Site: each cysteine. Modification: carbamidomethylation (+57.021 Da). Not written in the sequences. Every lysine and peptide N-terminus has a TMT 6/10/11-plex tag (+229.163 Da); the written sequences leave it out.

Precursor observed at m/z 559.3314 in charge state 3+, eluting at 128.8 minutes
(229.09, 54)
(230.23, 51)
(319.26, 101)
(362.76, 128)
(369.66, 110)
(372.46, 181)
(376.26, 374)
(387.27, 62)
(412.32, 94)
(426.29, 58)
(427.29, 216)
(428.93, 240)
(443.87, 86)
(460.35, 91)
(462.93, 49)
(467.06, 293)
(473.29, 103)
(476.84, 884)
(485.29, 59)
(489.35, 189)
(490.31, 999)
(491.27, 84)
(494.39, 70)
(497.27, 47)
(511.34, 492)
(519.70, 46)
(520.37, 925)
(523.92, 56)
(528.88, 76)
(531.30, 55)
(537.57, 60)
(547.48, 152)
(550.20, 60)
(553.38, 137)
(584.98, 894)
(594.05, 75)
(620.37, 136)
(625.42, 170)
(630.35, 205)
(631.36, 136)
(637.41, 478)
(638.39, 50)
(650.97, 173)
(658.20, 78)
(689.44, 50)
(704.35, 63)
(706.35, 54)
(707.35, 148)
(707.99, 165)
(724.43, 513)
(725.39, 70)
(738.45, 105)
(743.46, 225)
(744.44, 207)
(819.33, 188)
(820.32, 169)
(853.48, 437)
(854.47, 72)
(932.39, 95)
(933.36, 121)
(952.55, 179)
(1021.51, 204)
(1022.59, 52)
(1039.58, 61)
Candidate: PVAGALDVSFNK
Match confidence: confident, 99%
Other contenders: -
Molecular formula: C71[13C]8H128N16[15N]2O21
Calculated mass: 1674.9711 Da
Share of listed intensity explained: 67%
Bonds covered: 9 of 11
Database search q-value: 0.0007
Protein match: COP9 signalosome complex subunit 8 (COPS8, Q99627)
Precursor neutral mass: 1674.972 Da
Order taken from the database: P1-V2, G4-A5
Peak assignments: y3++ at 319.26, y4++ at 362.76, b6++ at 369.66, y1 at 376.26, y5++ at 412.32, b2 at 426.29, b7++ at 427.29, y2-NH3 at 473.29, b8++ at 476.84, y2 at 490.31, y2 isotope at 491.27, b3 at 497.27, b9-H2O++ at 511.34, b9++ at 520.37, b10-H2O++ at 584.98, b10++ at 594.05, y3-NH3 at 620.37, b5 at 625.42, y3 at 637.41, y3 isotope at 638.39, b11++ at 650.97, y4-H2O at 706.35, y4-NH3 at 707.35, y4 at 724.43, y4 isotope at 725.39, b6 at 738.45, b7 at 853.48, b7 isotope at 854.47, b8 at 952.55, b9 at 1039.58

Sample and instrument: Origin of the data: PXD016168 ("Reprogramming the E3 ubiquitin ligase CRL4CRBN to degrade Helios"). Source species: Homo sapiens. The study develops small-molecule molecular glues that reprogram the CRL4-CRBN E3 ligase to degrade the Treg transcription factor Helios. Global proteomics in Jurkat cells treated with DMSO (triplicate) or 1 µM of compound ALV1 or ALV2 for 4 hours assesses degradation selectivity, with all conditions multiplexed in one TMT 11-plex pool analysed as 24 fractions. Proteolysis was carried out with trypsin. Spectra were acquired by CID fragmentation; the instrument was Orbitrap Fusion Lumos. Low-resolution MS/MS; allow 0.5 m/z on fragment masses.